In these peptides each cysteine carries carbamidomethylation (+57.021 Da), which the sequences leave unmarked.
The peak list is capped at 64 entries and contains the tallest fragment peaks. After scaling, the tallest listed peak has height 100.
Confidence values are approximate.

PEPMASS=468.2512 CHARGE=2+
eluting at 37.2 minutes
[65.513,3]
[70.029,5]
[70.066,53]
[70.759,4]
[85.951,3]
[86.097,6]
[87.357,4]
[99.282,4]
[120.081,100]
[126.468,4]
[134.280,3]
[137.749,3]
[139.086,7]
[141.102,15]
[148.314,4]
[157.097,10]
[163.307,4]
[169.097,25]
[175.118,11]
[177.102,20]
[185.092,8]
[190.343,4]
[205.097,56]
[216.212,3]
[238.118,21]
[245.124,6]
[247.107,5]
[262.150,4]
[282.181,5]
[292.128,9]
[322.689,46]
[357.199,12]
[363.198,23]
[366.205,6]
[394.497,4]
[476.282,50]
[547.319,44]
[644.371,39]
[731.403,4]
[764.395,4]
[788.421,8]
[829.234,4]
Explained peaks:
- imm F, 120.081
- b2, 205.097
- imm P, 70.066
- y4, 476.282
- y6(2+), 322.689
- y5, 547.319
- y6, 644.371
- int(PA), 169.097
- y3, 363.198
- a2, 177.102
- int(PA-28), 141.102
- y7-18(2+), 357.199
- y1, 175.118
- int(SP-28), 157.097
- b3, 292.128
- int(SP), 185.092
- y8, 788.421
- y2-17, 245.124
- imm L/I, 86.097
- y7(2+), 366.205
- int(PAL), 282.181
- y2, 262.150
- y7, 731.403
Possible sequences:
1. FGSPALTSR: confident, 99%
Mods: none | Molecular formula: C41H66N12O13 | Bond coverage: 8 of 8 | From protein: Serine hydroxymethyltransferase (SHMT1, A0A671WIA5) | Residues: 404-412 | Residues the ladder does not order: none

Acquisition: The sample material stems from Sparus aurata. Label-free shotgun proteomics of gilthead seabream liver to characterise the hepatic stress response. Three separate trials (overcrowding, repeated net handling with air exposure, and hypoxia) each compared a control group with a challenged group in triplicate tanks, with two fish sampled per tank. Liver proteins extracted in urea/thiourea/CHAPS, cleaned up, SP3 digestion with Trypsin/LysC; 500 ng peptides on nanoLC (50 cm C18 EASY-Spray) coupled to Q Exactive, positive-mode DDA top-10 HCD, label-free. Sample conditions: material: liver; trial: net handling; time: 45 days. The protease here was trypsin. Instrument = Q Exactive.